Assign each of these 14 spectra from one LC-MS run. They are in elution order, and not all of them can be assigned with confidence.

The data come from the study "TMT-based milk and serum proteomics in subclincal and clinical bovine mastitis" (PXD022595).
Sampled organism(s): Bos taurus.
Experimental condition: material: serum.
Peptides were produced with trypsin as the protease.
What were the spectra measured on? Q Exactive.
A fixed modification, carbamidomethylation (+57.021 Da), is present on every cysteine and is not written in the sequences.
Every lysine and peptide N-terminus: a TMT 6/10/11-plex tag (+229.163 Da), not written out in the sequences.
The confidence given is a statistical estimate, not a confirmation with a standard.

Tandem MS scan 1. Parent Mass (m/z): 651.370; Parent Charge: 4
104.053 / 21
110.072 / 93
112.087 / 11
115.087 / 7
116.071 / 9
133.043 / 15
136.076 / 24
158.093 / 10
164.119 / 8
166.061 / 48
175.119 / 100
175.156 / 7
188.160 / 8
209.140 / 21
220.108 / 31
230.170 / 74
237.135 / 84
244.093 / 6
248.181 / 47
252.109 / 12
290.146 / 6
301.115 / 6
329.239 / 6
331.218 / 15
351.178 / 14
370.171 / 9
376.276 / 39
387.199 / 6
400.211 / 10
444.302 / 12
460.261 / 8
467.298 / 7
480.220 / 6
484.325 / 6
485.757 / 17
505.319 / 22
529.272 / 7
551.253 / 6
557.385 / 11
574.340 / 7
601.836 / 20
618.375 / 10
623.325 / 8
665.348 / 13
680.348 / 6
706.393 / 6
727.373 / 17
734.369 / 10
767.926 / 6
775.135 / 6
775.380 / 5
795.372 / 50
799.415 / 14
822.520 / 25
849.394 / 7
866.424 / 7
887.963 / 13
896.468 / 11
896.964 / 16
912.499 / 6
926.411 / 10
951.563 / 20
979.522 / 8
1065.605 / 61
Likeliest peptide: none found

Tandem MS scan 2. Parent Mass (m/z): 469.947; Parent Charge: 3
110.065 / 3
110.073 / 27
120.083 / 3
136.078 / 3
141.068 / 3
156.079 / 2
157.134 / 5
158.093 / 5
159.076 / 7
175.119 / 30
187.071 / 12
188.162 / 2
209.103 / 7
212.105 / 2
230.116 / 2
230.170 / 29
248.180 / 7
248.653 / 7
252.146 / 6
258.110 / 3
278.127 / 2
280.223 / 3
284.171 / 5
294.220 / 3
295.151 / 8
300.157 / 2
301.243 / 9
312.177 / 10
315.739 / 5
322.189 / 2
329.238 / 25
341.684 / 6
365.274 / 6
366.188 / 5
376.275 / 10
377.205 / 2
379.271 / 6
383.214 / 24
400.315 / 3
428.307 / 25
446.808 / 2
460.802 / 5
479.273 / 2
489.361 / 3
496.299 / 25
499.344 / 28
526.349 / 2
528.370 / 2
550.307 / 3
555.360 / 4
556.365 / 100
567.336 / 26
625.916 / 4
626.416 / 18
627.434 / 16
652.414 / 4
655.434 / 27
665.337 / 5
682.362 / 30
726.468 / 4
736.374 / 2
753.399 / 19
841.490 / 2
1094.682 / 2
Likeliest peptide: VVAGVAN[Deamidated]ALAHR (0.99)
Molecular formula: C59[13C]4H107N18[15N]O17
Calculated monoisotopic mass: 1406.8197 Da
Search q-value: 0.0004
Source protein: Hemoglobin subunit beta (HBB, P02070)
Taxon: Bos taurus
Annotated peaks: b4 at 556.365 | y6 at 682.362 | y1 at 175.119 | tag ion at 230.170 | b3 at 499.344 | imm. H at 110.073 | b5 at 655.434 | y5 at 567.336 | b1 at 329.238 | b2 at 428.307 | y4 at 496.299 | y3 at 383.214 | y7 at 753.399 | a5 at 627.434 | int AN[Deamidated] at 187.071 | y2 at 312.177 | a1 at 301.243 | y2-NH3 at 295.151 | int AN[Deamidated]-CO at 159.076 | int AH at 209.103 | y4 2+ at 248.653 | y6 2+ at 341.684 | y1-NH3 at 158.093 | y3-NH3 at 366.188 | y5 2+ at 284.171 | y6-NH3 at 665.337 | b6 at 726.468 | y5-NH3 at 550.307 | int AN[Deamidated]A at 258.110 | a2 at 400.315 | b7 at 841.490 | y4-NH3 at 479.273 | y7 2+ at 377.205 | int LAH at 322.189 | a4 at 528.370 | y7-NH3 at 736.374 | int N[Deamidated]AL at 300.157

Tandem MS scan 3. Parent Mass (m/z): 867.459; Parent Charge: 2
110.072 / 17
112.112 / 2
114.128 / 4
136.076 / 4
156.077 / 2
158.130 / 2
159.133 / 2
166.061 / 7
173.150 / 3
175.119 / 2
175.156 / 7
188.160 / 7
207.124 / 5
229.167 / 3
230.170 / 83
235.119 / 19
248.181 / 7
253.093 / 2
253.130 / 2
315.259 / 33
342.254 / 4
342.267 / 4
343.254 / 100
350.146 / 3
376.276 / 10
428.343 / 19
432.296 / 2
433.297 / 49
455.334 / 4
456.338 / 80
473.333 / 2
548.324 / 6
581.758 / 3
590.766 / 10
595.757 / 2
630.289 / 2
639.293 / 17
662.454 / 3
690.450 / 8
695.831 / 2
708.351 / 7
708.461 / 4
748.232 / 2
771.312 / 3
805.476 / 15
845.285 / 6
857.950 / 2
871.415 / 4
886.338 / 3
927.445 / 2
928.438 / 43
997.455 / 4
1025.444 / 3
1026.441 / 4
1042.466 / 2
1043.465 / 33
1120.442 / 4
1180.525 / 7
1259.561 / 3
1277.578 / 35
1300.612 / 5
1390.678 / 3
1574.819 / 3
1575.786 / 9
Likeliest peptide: LIPHN[Deamidated]GYCDGK as its M+1 isotope (0.90)
Molecular formula: C71[13C]8H123N17[15N]2O22S
Calculated monoisotopic mass: 1731.9020 Da
Source protein: Retinol-binding protein 4 (RBP4, P18902)
Taxon: Bos taurus
Annotated peaks: b1 at 343.254 | tag ion at 230.170 | b2 at 456.338 | y2 at 433.297 | y6 at 928.438 | y9 at 1277.578 | a1 at 315.259 | y7 at 1043.465 | a2 at 428.343 | int PH at 235.119 | imm. H at 110.072 | y9 2+ at 639.293 | b5 at 805.476 | y8 2+ at 590.766 | y1 at 376.276 | b4 at 690.450 | y8 at 1180.525 | y4 at 708.351 | y3 at 548.324 | b9 at 1300.612 | int PH-CO at 207.124 | imm. Y at 136.076 | y7-NH3 at 1026.441 | y5 at 871.415 | a4 at 662.454 | y8-H2O 2+ at 581.758 | y9-H2O at 1259.561 | int PHN[Deamidated] at 350.146 | int HN[Deamidated] at 253.093 | precursor-H2O 2+ at 857.950 | y9-H2O 2+ at 630.289 | y10 2+ at 695.831

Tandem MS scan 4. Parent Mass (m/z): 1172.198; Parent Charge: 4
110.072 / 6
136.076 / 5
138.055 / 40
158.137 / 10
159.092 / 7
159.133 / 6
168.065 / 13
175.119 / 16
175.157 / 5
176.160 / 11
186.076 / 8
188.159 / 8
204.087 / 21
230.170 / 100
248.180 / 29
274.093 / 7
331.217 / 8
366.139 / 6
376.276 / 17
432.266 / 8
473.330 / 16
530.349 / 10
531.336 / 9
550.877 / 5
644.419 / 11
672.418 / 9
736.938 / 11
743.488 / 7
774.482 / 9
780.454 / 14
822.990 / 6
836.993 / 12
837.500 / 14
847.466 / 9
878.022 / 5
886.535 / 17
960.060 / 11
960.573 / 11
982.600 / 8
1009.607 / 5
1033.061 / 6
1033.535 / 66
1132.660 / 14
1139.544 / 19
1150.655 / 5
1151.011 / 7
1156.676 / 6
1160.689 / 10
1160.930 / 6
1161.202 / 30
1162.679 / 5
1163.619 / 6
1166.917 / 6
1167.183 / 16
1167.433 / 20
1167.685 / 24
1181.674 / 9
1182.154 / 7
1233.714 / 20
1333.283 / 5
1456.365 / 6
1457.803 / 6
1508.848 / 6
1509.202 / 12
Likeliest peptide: TTVLVKNEESLVFVQTDKPIYKPEQTVKFR as its M+3 isotope (0.99)
Molecular formula: C202[13C]20H362N45[15N]5O58
Calculated monoisotopic mass: 4681.7437 Da
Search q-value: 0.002
Source protein: Alpha-2-macroglobulin (A2M, Q7SIH1)
Taxon: Bos taurus
Annotated peaks: tag ion at 230.170 | y13 2+ at 1161.202 | precursor-NH3 4+ M+2 at 1167.685 | y8 at 1233.714 | precursor-NH3 4+ M+1 at 1167.433 | b12 2+ at 886.535 | y1 at 175.119 | precursor-NH3 4+ at 1167.183 | b11 2+ M+1 at 837.500 | b10 2+ at 780.454 | b11 2+ at 836.993 | b9 2+ at 736.938 | b13 2+ at 960.060 | b4 at 644.419 | b3 at 531.336 | b17 2+ at 1181.674 | b8 2+ at 672.418 | y13 3+ at 774.482 | y12 2+ at 982.600 | b1 at 331.217 | b2 at 432.266 | b5 at 743.488 | y18 2+ at 1456.365 | y16 2+ at 1333.283 | b14 2+ at 1009.607 | imm. Y at 136.076 | b6 2+ at 550.877 | b12-NH3 2+ at 878.022

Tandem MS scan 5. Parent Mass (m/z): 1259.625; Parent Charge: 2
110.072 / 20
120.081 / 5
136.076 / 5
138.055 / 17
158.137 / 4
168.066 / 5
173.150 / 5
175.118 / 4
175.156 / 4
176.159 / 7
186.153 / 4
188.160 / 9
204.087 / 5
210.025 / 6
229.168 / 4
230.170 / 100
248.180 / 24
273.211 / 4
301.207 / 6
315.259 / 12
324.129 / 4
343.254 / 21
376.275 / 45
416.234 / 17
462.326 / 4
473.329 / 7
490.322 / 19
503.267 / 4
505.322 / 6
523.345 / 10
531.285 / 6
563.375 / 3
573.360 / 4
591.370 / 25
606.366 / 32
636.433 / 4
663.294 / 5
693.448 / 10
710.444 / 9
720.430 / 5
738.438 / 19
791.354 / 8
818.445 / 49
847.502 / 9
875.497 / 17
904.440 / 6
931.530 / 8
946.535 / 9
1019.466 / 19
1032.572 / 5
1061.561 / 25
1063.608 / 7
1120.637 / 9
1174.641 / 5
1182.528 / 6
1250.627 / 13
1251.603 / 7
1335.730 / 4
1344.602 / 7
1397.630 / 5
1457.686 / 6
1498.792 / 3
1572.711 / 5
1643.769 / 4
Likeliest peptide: ADSCQLDYSQGPCLGLFK as its M+1 isotope (0.99)
Molecular formula: C104[13C]8H175N25[15N]2O34S2
Calculated monoisotopic mass: 2516.2445 Da
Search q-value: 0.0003
Annotated peaks: tag ion at 230.170 | y1 at 376.275 | b7 at 1019.466 | b2 at 416.234 | precursor-NH3 2+ at 1250.627 | y2 at 523.345 | y4 at 693.448 | y8 at 1120.637 | b5 at 791.354 | y7 at 1063.608 | b1 at 301.207 | b6 at 904.440 | b8 at 1182.528 | b4 at 663.294 | imm. Y at 136.076 | imm. F at 120.081 | b10 at 1397.630 | a1 at 273.211 | b3 at 503.267 | y10 at 1335.730 | y3 at 636.433 | y11 at 1498.792

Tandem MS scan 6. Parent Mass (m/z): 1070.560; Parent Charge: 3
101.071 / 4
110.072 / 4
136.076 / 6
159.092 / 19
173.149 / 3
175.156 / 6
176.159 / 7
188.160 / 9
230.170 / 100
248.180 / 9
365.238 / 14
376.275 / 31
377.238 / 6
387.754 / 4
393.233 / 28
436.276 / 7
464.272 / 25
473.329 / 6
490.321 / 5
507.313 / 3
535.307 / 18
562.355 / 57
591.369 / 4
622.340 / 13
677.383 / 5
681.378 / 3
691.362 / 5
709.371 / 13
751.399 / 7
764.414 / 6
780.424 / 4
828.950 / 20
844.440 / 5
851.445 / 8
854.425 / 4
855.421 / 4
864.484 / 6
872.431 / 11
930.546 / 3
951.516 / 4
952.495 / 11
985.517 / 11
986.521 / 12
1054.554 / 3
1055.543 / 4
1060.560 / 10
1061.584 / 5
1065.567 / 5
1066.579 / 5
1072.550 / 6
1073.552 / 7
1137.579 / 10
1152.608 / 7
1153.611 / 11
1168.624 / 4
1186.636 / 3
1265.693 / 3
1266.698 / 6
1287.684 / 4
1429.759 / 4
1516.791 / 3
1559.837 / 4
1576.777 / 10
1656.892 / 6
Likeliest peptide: FITCISGEWTQPPQCIATDELRK as its M+1 isotope (0.98)
Molecular formula: C136[13C]8H228N34[15N]2O42S2
Calculated monoisotopic mass: 3207.6462 Da
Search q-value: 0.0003
Annotated peaks: tag ion at 230.170 | y1 at 376.275 | y12 2+ at 828.950 | imm. W at 159.092 | b8 at 1137.579 | b4 at 751.399 | y12 at 1656.892 | b1 at 377.238 | b5 at 864.484 | b2 at 490.321 | y4 2+ at 387.754 | y11 2+ at 780.424 | imm. Q at 101.071 | y11 at 1559.837 | b6 at 951.516 | b3 at 591.369

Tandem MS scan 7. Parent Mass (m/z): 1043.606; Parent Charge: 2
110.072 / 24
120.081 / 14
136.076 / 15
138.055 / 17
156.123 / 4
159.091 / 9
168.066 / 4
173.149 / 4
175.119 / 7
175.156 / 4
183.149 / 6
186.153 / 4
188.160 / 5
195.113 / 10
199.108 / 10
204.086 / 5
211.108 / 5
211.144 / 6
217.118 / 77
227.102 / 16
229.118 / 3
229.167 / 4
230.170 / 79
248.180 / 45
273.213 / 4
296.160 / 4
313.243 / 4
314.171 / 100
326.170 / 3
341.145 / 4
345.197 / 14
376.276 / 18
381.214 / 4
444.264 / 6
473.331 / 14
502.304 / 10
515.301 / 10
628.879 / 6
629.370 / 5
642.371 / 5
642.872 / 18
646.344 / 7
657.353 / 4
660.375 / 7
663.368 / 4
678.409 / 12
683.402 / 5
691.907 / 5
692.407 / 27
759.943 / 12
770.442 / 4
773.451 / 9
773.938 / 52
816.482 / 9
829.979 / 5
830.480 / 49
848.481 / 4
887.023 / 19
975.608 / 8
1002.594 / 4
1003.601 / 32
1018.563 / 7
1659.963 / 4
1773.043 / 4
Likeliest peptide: DVAMKPPSVYLLPPT (0.99)
Molecular formula: C92[13C]8H162N18[15N]2O25S
Calculated monoisotopic mass: 2085.1950 Da
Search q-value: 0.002
Annotated peaks: y3 at 314.171 | tag ion at 230.170 | y2 at 217.118 | b10 2+ at 773.938 | b11 2+ at 830.480 | b5 at 1003.601 | b9 2+ at 692.407 | b12 2+ at 887.023 | b8 2+ at 642.872 | imm. Y at 136.076 | b1 at 345.197 | y2-H2O at 199.108 | b3 at 515.301 | int PP at 195.113 | a5 at 975.608 | b4 at 646.344 | b2 at 444.264 | int LP at 211.144 | int LP-CO at 183.149 | b9-H2O 2+ at 683.402 | y3-H2O at 296.160 | b11 at 1659.963 | b12 at 1773.043 | int PPSV at 381.214

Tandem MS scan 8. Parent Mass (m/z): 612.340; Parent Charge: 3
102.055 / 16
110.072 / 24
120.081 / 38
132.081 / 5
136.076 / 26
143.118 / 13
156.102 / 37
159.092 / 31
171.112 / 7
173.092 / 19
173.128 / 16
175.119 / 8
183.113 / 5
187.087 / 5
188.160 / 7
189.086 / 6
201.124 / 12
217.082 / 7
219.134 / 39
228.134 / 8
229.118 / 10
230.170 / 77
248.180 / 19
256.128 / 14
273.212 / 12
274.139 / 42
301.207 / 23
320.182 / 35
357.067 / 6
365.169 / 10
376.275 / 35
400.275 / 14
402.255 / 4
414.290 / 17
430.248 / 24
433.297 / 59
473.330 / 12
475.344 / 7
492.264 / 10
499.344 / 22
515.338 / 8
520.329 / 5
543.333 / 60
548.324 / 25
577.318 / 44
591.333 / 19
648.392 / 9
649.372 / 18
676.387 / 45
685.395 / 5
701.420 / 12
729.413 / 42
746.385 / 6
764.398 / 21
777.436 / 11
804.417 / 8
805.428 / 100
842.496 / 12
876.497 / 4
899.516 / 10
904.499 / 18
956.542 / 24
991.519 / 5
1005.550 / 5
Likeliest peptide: ALEWLGSIDGGEK as its M+2 isotope (0.90)
Molecular formula: C77[13C]8H135N17[15N]2O25
Calculated monoisotopic mass: 1832.0086 Da
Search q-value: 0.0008
Source protein: Ig heavy chain variable region (A0A6B9SF17)
Taxon: Bos taurus
Annotated peaks: tag ion at 230.170 | b3 at 543.333 | b4 at 729.413 | y1 at 376.275 | imm. W at 159.092 | b1 at 301.207 | b2 at 414.290 | imm. E at 102.055 | a1 at 273.212 | b5 at 842.496 | a4 at 701.420 | b6 at 899.516 | a3 at 515.338 | y8 at 991.519

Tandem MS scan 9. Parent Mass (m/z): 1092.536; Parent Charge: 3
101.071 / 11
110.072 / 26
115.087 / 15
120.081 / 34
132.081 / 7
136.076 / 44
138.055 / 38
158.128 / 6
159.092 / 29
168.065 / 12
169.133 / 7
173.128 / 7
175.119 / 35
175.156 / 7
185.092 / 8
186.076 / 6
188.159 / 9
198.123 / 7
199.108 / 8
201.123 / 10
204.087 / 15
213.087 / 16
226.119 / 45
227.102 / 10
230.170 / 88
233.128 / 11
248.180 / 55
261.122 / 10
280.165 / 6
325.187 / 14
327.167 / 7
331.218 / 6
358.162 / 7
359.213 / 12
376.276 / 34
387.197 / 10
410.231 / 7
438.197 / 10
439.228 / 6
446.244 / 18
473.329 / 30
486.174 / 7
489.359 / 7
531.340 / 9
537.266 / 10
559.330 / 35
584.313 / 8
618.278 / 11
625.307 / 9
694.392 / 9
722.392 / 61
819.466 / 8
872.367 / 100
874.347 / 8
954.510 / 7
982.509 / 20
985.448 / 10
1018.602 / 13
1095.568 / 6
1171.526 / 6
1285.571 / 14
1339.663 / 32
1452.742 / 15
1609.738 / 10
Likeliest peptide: ESIYPYLEDIPDPQVNWIPCNNPDR as its M+2 isotope (0.99)
Molecular formula: C144[13C]4H218N35[15N]O46S
Calculated monoisotopic mass: 3272.5651 Da
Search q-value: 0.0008
Source protein: Pantetheinase (VNN1, Q58CQ9)
Taxon: Bos taurus
Annotated peaks: y7 at 872.367 | tag ion at 230.170 | b4 at 722.392 | int PQ at 226.119 | imm. Y at 136.076 | b3 at 559.330 | y1 at 175.119 | b9 at 1339.663 | imm. W at 159.092 | b6 at 982.509 | b2 at 446.244 | int PD at 213.087 | b10 at 1452.742 | int PQV at 325.187 | y10 at 1285.571 | b1 at 359.213 | imm. Q at 101.071 | int PYLED at 618.278 | int YP-CO at 233.128 | int PDPQ at 438.197 | int YP at 261.122 | y8 at 985.448 | y13 at 1609.738 | int SI at 201.123 | int IYPY at 537.266 | y3 at 387.197 | a4 at 694.392 | int PQVNW at 625.307 | int PD-CO at 185.092 | int SI-CO at 173.128 | int PQ-CO at 198.123 | a6 at 954.510 | int PCNN at 486.174 | int LED at 358.162 | a1 at 331.218 | int PQVN at 439.228 | y9 at 1171.526

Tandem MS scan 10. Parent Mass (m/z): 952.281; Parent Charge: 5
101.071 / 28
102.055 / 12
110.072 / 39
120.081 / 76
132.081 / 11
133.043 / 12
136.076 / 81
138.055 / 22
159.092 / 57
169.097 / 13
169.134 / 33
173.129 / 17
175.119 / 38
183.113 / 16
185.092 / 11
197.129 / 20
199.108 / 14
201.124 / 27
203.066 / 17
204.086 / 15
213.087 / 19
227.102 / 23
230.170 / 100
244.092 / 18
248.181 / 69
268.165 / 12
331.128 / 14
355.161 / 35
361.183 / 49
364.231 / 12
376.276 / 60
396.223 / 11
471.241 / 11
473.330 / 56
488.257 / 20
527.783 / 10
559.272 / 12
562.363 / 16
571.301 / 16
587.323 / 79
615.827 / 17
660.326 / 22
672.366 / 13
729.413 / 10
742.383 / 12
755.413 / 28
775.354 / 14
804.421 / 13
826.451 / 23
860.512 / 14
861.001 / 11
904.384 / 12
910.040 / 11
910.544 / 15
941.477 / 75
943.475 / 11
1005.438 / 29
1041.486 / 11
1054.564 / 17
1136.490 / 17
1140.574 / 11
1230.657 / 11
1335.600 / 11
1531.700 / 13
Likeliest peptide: EEVPAADLSDQVPDTESETKILLQGTPVAQMTEDAIDGER as its M+1 isotope (0.85)
Molecular formula: C196[13C]8H333N49[15N]2O76S
Calculated monoisotopic mass: 4755.3690 Da
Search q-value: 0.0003
Source protein: Complement C3 (C3, Q2UVX4)
Taxon: Bos taurus
Annotated peaks: tag ion at 230.170 | b3 at 587.323 | b7 at 941.477 | y3 at 361.183 | y1 at 175.119 | int PAAD at 355.161 | y9 at 1005.438 | imm. Q at 101.071 | b5 at 755.413 | b6 at 826.451 | y6 at 660.326 | b2 at 488.257 | y10 at 1136.490 | b8 at 1054.564 | y7 at 775.354 | y14 at 1531.700 | imm. E at 102.055 | int VPA at 268.165 | y12 at 1335.600 | int PVAQ at 396.223

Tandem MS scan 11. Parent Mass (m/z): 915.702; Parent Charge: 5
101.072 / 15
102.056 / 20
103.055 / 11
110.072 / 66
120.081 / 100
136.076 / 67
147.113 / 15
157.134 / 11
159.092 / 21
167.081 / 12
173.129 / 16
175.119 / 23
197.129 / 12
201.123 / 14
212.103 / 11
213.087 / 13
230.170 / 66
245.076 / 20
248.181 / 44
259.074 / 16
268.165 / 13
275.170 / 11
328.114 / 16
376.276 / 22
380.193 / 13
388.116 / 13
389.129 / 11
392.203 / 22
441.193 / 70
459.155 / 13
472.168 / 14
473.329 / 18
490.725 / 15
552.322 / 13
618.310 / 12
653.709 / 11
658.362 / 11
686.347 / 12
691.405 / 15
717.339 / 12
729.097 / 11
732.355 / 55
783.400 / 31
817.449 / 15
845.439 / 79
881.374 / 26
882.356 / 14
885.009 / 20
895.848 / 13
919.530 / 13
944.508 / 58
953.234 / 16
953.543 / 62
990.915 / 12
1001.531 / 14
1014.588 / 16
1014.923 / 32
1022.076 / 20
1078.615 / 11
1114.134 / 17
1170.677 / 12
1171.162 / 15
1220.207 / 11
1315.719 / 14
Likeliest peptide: EMQGGLVGSDETVALTAFVVIALHHGLAVLPDKNSEQLR as its M+1 isotope (0.99)
Molecular formula: C197[13C]8H336N52[15N]2O61S
Calculated monoisotopic mass: 4572.4780 Da
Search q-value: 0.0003
Annotated peaks: imm. F at 120.081 | b6 at 845.439 | imm. H at 110.072 | tag ion at 230.170 | y15 2+ at 953.543 | b7 at 944.508 | b5 at 732.355 | y26 3+ M+1 at 1014.923 | y1 at 175.119 | y14 2+ at 885.009 | y16 2+ at 1022.076 | int DE at 245.076 | imm. E at 102.056 | y18 2+ at 1114.134 | int TV-CO at 173.129 | y26 3+ at 1014.588 | imm. Q at 101.072 | a6 at 817.449 | b8 at 1001.531 | int TV at 201.123 | y9 at 1315.719 | y23 3+ at 919.530 | y7 2+ at 552.322 | int PD at 213.087 | y22 3+ at 895.848 | y25 3+ at 990.915 | y19 2+ at 1170.677 | b3 at 618.310 | y20 2+ at 1220.207 | int GSDE at 389.129 | y17 2+ at 1078.615 | y9 2+ at 658.362

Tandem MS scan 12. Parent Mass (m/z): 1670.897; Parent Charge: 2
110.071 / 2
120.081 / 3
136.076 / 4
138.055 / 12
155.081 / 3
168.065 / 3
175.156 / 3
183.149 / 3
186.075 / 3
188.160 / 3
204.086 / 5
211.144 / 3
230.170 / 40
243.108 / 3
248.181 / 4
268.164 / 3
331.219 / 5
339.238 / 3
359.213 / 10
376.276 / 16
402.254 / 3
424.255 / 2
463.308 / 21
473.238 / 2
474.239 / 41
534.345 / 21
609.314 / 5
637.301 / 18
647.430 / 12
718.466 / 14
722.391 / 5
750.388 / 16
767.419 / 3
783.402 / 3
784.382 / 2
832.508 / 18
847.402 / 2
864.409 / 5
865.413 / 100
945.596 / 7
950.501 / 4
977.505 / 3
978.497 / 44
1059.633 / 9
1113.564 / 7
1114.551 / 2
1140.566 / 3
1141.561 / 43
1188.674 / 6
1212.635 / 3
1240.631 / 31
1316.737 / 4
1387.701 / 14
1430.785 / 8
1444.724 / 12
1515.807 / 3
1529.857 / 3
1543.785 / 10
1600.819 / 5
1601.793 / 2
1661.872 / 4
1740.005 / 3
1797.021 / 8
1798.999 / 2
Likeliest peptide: EDYLDIYVFGVGPLVNQENINALASK as its M+1 isotope (0.99)
Molecular formula: C147[13C]8H241N33[15N]2O46
Calculated monoisotopic mass: 3338.7804 Da
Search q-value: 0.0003
Source protein: Complement factor B (CFB, P81187)
Taxon: Bos taurus
Annotated peaks: b5 at 865.413 | b6 at 978.497 | b7 at 1141.561 | b2 at 474.239 | tag ion at 230.170 | b8 at 1240.631 | y2 at 463.308 | y3 at 534.345 | b3 at 637.301 | y6 at 832.508 | y1 at 376.276 | b4 at 750.388 | b9 at 1387.701 | y5 at 718.466 | b10 at 1444.724 | y4 at 647.430 | b1 at 359.213 | b11 at 1543.785 | y8 at 1059.633 | y11 at 1430.785 | y15 at 1797.021 | a7 at 1113.564 | y7 at 945.596 | y9 at 1188.674 | a1 at 331.219 | b12 at 1600.819 | a4 at 722.391 | a3 at 609.314 | a6 at 950.501 | imm. Y at 136.076 | precursor-NH3 2+ at 1661.872 | y10 at 1316.737 | int GPL at 268.164 | a8 at 1212.635 | y12 at 1529.857 | imm. F at 120.081 | int PL at 211.144 | int NQ at 243.108 | int GP at 155.081 | int PL-CO at 183.149 | b5-H2O at 847.402 | int PLVN at 424.255

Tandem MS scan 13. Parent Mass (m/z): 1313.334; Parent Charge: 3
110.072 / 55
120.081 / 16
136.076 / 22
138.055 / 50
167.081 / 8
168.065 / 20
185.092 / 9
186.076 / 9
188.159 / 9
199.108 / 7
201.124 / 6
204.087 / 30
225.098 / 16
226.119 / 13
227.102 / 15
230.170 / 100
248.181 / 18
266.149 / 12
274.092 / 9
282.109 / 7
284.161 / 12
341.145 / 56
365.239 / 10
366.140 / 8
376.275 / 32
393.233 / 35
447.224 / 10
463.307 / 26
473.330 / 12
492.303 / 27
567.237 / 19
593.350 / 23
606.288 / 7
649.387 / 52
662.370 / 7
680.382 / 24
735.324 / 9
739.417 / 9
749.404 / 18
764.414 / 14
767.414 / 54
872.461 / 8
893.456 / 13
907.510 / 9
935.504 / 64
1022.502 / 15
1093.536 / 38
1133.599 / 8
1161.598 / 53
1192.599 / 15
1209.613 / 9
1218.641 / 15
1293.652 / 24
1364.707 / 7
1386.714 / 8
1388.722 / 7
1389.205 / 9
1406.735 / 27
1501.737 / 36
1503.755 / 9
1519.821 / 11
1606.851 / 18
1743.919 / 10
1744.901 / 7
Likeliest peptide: YVTSSPAPEPQDPSVYFVHSILTVAEEDWSK as its M+1 isotope (0.90)
Molecular formula: C175[13C]8H272N38[15N]2O56
Calculated monoisotopic mass: 3935.9875 Da
Annotated peaks: tag ion at 230.170 | b7 at 935.504 | int PQD at 341.145 | imm. H at 110.072 | b5 at 767.414 | b9 at 1161.598 | y3 at 649.387 | y7 at 1093.536 | b12 at 1501.737 | b1 at 393.233 | y1 at 376.275 | b2 at 492.303 | y10 at 1406.735 | y2 at 463.307 | b4 at 680.382 | y9 at 1293.652 | b3 at 593.350 | imm. Y at 136.076 | int PEPQD at 567.237 | y12 at 1606.851 | b5-H2O at 749.404 | imm. F at 120.081 | int HS at 225.098 | int PE at 227.102 | y6 at 1022.502 | y19 2+ at 1218.641 | y8 at 1192.599 | y4 at 764.414 | int PQ at 226.119 | y5 at 893.456 | int PSV at 284.161 | int PAP at 266.149 | y11 at 1519.821 | a1 at 365.239 | int PSVY at 447.224 | y13 at 1743.919 | a5 at 739.417 | a7 at 907.510 | int SP at 185.092 | y13 2+ at 872.461 | int SP-H2O at 167.081 | a9 at 1133.599 | b11 at 1386.714 | int PE-CO at 199.108 | b4-H2O at 662.370 | int VT at 201.124

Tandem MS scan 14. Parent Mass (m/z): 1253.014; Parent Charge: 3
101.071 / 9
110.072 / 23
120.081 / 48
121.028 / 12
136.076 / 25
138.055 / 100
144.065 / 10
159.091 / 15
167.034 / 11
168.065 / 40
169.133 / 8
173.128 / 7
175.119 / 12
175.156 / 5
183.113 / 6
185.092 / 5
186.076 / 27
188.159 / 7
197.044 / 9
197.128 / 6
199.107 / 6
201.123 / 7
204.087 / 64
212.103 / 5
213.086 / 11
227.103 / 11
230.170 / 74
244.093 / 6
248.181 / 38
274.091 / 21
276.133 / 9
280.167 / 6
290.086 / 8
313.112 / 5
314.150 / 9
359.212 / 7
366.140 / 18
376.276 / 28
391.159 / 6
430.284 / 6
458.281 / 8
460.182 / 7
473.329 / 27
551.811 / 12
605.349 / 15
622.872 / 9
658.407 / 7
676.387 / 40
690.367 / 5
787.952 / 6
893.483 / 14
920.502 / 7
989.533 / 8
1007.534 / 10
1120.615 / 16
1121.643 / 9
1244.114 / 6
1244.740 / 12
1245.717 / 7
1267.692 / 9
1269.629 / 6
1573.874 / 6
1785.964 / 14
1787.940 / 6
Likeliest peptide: EVFAPFSIFQDSFLIPDISEPGTWKISAR as its M+1 isotope (0.90)
Molecular formula: C172[13C]8H269N37[15N]2O48
Calculated monoisotopic mass: 3755.0016 Da
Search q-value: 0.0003
Annotated peaks: tag ion at 230.170 | imm. F at 120.081 | b4 at 676.387 | b8 at 1120.615 | b3 at 605.349 | imm. W at 159.091 | y14 at 1785.964 | y14 2+ at 893.483 | y1 at 175.119 | y9 at 1244.740 | b7 at 1007.534 | imm. Q at 101.071 | y9 2+ at 622.872 | b9 at 1267.692 | b2 at 458.281 | b7-H2O at 989.533 | b6 at 920.502 | b1 at 359.212 | int FQD at 391.159 | a2 at 430.284 | y12 at 1573.874